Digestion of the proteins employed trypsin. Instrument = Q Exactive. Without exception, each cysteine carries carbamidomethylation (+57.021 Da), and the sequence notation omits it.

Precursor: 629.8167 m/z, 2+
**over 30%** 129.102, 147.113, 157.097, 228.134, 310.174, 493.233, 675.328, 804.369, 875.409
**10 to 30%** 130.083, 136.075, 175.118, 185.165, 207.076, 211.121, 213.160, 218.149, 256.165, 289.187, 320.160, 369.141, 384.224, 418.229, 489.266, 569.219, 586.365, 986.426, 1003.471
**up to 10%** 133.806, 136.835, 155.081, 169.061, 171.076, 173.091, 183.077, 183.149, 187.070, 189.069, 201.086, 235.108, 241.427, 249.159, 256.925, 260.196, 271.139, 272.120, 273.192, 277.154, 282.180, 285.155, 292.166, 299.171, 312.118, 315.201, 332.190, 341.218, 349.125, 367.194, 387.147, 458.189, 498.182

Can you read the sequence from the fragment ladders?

The precursor sits at m/z 629.8167 with charge 2+, so the neutral mass is 1257.619 Da.

y ions: C-terminus first, starting mass water plus a proton (19.018):
y1 147.113: +128.095 = K
y2 218.149: +71.036 = A
y3 289.187: +71.038 = A
y4 418.229: +129.042 = E
y5 489.266: +71.037 = A
y ion 675.328: +186.062 = possibly W, or A + D, or E + G (order not shown)
y ion 804.369: +129.041 = E
y ion 875.409: +71.040 = A
y ion 1003.471: +128.062 = Q
The last y ion falls 255.16 short of MH+, which corresponds to possibly R + V (order not shown)

Beginning at a proton (1.007), read the b ions from the N-terminus:
b ion 157.097: +156.090 = possibly R, or G + V (order not shown)
b ion 256.165: +99.068 = V
b ion 384.224: +128.059 = Q

Partial sequence: [gap 156.090]VQAE[gap 186.062]AEAAK.

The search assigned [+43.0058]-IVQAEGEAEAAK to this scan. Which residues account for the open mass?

156.090: [+43.0058]-I, 156.090 by calculation
186.062: GE, 186.064 by calculation
The whole peptide comes to 1257.620 Da, against 1257.619 measured.

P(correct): 90%
Peak annotations:
  129.102 a1
  147.113 y1
  157.097 b1
  169.061 int. EG-H2O
  173.091 int. AE-CO
  183.077 int. AE-H2O
  187.070 int. EG
  201.086 int. AE
  218.149 y2
  228.134 int. VQ
  256.165 b2
  289.187 y3
  299.171 int. VQA
  367.194 b3-NH3
  384.224 b3
  387.147 int. AEGE
  418.229 y4
  489.266 y5
  493.233 y10-H2O^2+
  675.328 y7
  804.369 y8
  875.409 y9
  1003.471 y10